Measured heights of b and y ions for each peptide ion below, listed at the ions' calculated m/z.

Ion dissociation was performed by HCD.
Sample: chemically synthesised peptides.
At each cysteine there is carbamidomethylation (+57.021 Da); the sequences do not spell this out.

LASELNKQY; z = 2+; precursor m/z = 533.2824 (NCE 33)
[182.081, 460] = y1+
[185.128, 1000] = b2+
[272.160, 150] = b3+
[310.140, 130] = y2+
[333.184, 20] = y5++
[401.203, 120] = b4+
[438.235, 250] = y3+
[514.287, 20] = b5+
[552.278, 160] = y4+
[628.330, 20] = b6+
[665.362, 150] = y5+
[756.425, 30] = b7+
[794.404, 40] = y6+
[881.436, 210] = y7+
[884.484, 60] = b8+
[952.473, 100] = y8+

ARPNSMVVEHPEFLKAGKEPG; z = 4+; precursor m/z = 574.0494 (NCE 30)
[173.092, 1000] = y2+
[228.146, 74] = b2+
[263.640, 37] = b5++
[279.648, 37] = y6++
[302.135, 37] = y3+
[329.160, 74] = b6++
[343.695, 111] = y7++
[378.695, 148] = b7++
[428.229, 74] = b8++
[437.235, 111] = y12+++
[439.241, 74] = b4+
[473.771, 74] = y9++
[480.249, 74] = y13+++
[487.251, 222] = y5+
[513.272, 185] = y14+++
[526.273, 556] = b5+
[546.295, 74] = y15+++
[558.288, 333] = y6+
[561.280, 259] = b10++
[586.819, 444] = y11++
[655.349, 296] = y12++
[657.314, 593] = b6+
[664.688, 111] = b18+++
[674.327, 259] = b12++
[686.383, 185] = y7+
[689.351, 37] = y19+++
[707.702, 259] = b19+++
[719.870, 222] = y13++
[747.862, 444] = b13++
[756.382, 407] = b7+
[769.404, 444] = y14++
[804.404, 333] = b14++
[818.938, 185] = y15++
[855.451, 111] = b8+
[984.493, 185] = b9+
[1121.552, 74] = b10+
[1172.631, 111] = y11+

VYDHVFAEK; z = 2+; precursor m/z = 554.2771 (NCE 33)
[147.113, 1000] = y1+
[263.139, 80] = b2+
[276.155, 360] = y2+
[347.193, 300] = y3+
[365.698, 350] = y6++
[423.211, 240] = y7++
[481.224, 40] = b8++
[494.261, 930] = y4+
[504.743, 230] = y8++
[515.225, 730] = b4+

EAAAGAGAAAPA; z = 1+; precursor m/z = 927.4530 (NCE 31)
[187.108, 280] = y2+
[201.087, 90] = b2+
[258.145, 70] = y3+
[272.124, 190] = b3+
[343.161, 140] = b4+
[400.183, 250] = b5+
[471.220, 290] = b6+
[528.241, 460] = b7+
[599.278, 910] = b8+
[670.315, 1000] = b9+
[741.353, 230] = b10+